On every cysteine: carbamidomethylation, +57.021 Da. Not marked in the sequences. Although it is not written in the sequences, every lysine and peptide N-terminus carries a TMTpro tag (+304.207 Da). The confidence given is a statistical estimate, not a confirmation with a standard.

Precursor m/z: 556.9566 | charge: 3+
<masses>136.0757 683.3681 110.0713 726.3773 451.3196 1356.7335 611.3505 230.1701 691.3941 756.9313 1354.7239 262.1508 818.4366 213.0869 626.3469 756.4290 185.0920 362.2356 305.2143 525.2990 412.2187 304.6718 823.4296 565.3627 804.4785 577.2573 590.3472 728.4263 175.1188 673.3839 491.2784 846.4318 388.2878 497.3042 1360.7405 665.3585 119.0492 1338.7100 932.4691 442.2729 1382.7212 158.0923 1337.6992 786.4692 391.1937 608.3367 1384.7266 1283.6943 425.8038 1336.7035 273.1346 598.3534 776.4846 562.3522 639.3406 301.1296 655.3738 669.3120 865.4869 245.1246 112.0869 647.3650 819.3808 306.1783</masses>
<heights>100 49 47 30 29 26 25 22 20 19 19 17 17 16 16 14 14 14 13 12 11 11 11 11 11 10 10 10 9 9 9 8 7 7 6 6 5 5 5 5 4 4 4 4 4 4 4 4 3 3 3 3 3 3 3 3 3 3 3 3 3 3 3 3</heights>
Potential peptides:
  GYTGYPDCK: 99%
Formula: C62[13C]14H115N13[15N]4O22S
Precursor error: +0.3 ppm
Bonds covered: 8 of 8
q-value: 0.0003
Source protein: Laminin subunit alpha-2 (LAMA2, P24043)
Residues: 459-467
Order taken from the database: none
Annotation: 136.0757 is immonium Y | 185.0920 is int(PD-CO) | 213.0869 is int(PD) | 305.2143 is intact tag | 306.1783 is y2++ | 362.2356 is b1+ | 412.2187 is y4++ | 451.3196 is y1+ | 497.3042 is a2+ | 525.2990 is b2+ | 598.3534 is a3+ | 608.3367 is b3-H2O+ | 611.3505 is y2+ | 626.3469 is b3+ | 655.3738 is a4+ | 665.3585 is b4-H2O+ | 683.3681 is b4+ | 726.3773 is y3+ | 818.4366 is a5+ | 823.4296 is y4+ | 846.4318 is b5+
Further peaks fit a co-eluting peptide: KLLEGEESR (3+, m/z 557.00): 175.1188 is y1+ | 262.1508 is y2+ | 391.1937 is y3+ | 577.2573 is y5+ | 819.3808 is y7+ | 932.4691 is y8+

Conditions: Organism of origin: Homo sapiens. Digestion: trypsin. Instrument = Orbitrap Exploris 480; fragmentation = HCD.